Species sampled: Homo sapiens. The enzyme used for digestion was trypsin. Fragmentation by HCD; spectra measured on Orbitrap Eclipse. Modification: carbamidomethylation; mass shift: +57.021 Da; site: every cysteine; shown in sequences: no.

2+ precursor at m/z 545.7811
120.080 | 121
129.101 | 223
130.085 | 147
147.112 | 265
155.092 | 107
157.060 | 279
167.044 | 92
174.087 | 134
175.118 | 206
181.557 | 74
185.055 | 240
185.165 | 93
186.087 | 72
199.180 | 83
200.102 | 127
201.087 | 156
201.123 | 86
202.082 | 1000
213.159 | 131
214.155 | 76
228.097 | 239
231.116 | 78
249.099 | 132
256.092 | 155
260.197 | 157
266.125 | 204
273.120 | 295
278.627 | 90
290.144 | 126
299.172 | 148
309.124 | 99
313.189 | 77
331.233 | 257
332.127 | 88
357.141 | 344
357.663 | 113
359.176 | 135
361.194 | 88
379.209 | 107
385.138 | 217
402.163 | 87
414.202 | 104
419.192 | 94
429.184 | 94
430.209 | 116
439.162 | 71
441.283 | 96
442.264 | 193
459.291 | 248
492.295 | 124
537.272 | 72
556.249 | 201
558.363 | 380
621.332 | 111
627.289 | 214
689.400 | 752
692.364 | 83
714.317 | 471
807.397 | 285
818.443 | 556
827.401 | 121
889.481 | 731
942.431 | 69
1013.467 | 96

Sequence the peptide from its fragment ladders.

Taking the precursor at m/z 545.7811 with its charge of 2+, we get a neutral mass of 1089.548 Da.

Series: y; read from: C-terminus; start: water plus a proton (19.018):
y1 147.112: +128.094 = K
y2 260.197: +113.085 = L/I
y3 331.233: +71.036 = A
y4 459.291: +128.058 = Q
y5 558.363: +99.072 = V
y6 689.400: +131.037 = M
y7 818.443: +129.043 = E
y8 889.481: +71.038 = A
What is left from the last y ion to MH+: 201.07 = a gap that may be N + S (this step gives no order)

b ladder, read from the N-terminal end, beginning with a proton (1.007):
b2 202.082: +201.075 = a gap that may be N + S (this step gives no order)
b3 273.120: +71.038 = A
b4 402.163: +129.043 = E

Sequence with mass gaps: [201.075 Da]AEMVQALK. I and L are not distinguished.

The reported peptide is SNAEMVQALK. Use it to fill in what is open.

201.075: SN, 201.075 by calculation
Whole peptide: calculated 1089.549 Da, measured 1089.548.

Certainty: 0.99
Fragment ions: y1 147.11, y2 260.20, y3 331.23, y4 459.29, y5 558.36, y6 689.40, y7 818.44, y8 889.48, b2 202.08, b3 273.12, b4 402.16, y1-H2O 129.10, y1-NH3 130.09, y4-H2O 441.28, y4-NH3 442.26, b2-NH3 185.06, b3-NH3 256.09, b4-NH3 385.14, a2 174.09, prec-NH3++ 537.27, NA internal 186.09, QA internal 200.10, AE internal 201.09, MV internal 231.12, VQA internal 299.17, QAL internal 313.19, AEM internal 332.13, MVQ internal 359.18, MVQA internal 430.21
Apparently also in the isolation window: HQLLEADISAHEDR [z=3] - y1 175.12, b2 266.13, y2 290.14, b3 379.21, b4 492.30, y4 556.25, b5 621.33, y6 714.32, b7 807.40, y7 827.40, y8 942.43, y9 1013.47